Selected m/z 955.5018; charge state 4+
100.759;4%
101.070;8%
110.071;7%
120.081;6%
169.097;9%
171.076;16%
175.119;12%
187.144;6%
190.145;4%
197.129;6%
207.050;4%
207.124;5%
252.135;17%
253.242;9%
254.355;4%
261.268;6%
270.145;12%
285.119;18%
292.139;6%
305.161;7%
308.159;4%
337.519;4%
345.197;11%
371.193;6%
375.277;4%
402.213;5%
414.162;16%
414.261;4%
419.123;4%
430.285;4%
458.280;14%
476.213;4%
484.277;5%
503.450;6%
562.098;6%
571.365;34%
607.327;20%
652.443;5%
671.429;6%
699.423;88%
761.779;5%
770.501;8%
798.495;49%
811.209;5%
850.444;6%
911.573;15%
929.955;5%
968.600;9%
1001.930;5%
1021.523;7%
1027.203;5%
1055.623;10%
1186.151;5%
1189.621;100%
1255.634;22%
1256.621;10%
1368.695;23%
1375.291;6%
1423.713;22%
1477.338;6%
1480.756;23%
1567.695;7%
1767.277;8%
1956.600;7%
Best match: (+229.16)-DLLQVIGSPATLEQIC(+57.02)EEIGPHPTAAIESTPFR, fairly confident, 90%
Mods: a TMT 6/10/11-plex tag on the N-terminus and carbamidomethylation on C16; Molecular formula: C166[13C]4H273N42[15N]O54S; Precursor mass error: +0.5 ppm; Intensity explained: 66%; Bond coverage: 13 of 32; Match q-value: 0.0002; Residues the ladder does not order: P9-I19, P21-H22, P23-E28, S29-F32
Peak labels:
* 175.119 = y1
* 607.327 = y5
* 1189.621 = y11
* 1423.713 = y13
* 1480.756 = y14
* 345.197 = b1
* 458.280 = b2
* 571.365 = b3
* 699.423 = b4
* 798.495 = b5
* 911.573 = b6
* 968.600 = b7
* 1055.623 = b8
* 305.161 = y2-NH3
* 402.213 = y3-NH3
* 252.135 = y4-NH3++
* 430.285 = a2
* 671.429 = a4
* 770.501 = a5
* 169.097 = int(PA)
* 270.145 = int(PAT)
* 292.139 = int(GPH)
* 371.193 = int(LEQ)
* 419.123 = int(C(+57.02)EE)
* 484.277 = int(LEQI)
* 101.070 = imm. Q
* 110.071 = imm. H
* 120.081 = imm. F

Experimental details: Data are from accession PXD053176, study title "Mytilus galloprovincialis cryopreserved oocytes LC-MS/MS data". Organism: Mytilus galloprovincialis. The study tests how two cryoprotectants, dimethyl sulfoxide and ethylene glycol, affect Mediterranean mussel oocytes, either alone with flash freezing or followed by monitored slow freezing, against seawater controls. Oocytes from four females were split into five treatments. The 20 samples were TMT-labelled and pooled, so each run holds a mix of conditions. Sample conditions: material: oocytes; multiplexed conditions: seawater control, DMSO 1.5 M, ethylene glycol 1.5 M, each cryoprotectant with flash freezing or monitored slow freezing; fraction: 5. Protease: trypsin. What were the spectra measured on? LTQ Orbitrap Elite.